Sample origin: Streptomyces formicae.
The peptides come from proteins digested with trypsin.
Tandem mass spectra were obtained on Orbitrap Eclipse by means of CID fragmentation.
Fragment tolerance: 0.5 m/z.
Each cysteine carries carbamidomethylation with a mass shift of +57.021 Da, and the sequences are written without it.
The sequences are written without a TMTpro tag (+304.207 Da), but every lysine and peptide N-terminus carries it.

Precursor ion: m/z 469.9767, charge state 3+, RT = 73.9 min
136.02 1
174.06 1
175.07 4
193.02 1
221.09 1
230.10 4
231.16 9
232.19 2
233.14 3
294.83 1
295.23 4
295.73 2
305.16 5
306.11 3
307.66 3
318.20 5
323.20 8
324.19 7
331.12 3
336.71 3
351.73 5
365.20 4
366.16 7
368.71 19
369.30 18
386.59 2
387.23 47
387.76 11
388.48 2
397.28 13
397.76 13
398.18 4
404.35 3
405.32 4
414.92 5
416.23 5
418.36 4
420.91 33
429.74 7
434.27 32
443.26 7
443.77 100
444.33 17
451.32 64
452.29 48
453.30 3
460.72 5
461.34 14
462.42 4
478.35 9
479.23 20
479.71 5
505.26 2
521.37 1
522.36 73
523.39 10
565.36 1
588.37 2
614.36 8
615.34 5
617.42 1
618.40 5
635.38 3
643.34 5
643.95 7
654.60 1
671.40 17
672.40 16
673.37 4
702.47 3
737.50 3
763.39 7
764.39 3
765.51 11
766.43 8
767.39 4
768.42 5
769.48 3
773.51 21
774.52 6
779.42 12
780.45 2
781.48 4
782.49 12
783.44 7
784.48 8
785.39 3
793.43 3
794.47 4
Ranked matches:
1) LGINALAK (99%)
Chemical formula: C52[13C]14H116N12[15N]4O16
Calculated monoisotopic mass: 1406.9106 Da
Precursor mass error: -1.7 ppm
Matched intensity: 40%
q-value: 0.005
Source protein: Cytochrome bc1 complex cytochrome b subunit (KY5_6982, A0A291QJK3)
Taxon: Streptomyces formicae
Peak labels:
y1	451.32
y2	522.36
y3	635.38
b1	418.36
b3	588.37
b4	702.47
b5	773.51
b5^2	387.23
b6^2	443.77
b7^2	479.23
y2 isotope	523.39
b5 isotope	774.52